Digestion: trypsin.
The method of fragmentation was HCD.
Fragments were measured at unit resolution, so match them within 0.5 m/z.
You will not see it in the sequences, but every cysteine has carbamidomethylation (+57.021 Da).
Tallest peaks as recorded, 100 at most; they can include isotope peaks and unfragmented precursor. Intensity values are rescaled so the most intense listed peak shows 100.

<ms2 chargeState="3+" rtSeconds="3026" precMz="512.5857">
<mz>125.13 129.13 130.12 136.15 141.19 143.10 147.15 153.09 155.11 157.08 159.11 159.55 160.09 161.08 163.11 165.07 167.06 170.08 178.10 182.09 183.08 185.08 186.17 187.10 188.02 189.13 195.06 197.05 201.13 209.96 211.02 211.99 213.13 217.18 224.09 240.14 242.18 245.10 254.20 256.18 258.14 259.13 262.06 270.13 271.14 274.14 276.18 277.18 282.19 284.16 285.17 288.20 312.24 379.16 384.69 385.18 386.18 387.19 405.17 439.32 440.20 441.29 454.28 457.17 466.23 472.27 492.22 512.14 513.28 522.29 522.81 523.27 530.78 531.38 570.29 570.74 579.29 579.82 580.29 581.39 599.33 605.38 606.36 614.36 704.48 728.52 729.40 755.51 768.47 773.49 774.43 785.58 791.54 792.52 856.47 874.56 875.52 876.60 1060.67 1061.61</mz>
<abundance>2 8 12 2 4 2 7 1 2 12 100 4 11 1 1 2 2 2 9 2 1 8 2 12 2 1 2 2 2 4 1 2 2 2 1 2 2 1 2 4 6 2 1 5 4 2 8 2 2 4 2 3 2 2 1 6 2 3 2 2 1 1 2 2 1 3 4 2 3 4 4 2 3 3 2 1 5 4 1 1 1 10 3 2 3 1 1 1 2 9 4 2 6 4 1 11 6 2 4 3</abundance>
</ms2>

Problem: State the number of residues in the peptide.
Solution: Its length is 14 residues.

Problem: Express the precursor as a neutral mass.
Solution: The m/z less the proton mass (1.00728), all multiplied by 3, is 1534.735 Da.

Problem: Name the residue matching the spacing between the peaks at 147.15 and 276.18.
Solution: Measured gap 129.03 versus residue mass 129.04: a match to glutamate (E).

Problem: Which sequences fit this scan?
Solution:
#1 KEPPVYAAGSMEEK 98%

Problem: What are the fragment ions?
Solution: 129.13 = y1-H2O, 147.15 = y1, 178.10 = b3(2+), 240.14 = b2-H2O, 276.18 = y2, 387.19 = y3-H2O, 605.38 = y5-H2O, 606.36 = y5-H2O+i, 704.48 = y13(2+)

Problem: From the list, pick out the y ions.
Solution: y1, y2 and y13.

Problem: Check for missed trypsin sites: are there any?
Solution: 1 (after K1).

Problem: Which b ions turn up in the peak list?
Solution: b3.

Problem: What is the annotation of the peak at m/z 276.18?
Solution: m/z 276.18 is labelled y2, which refers to the last 2 residues (EK), charge 1+.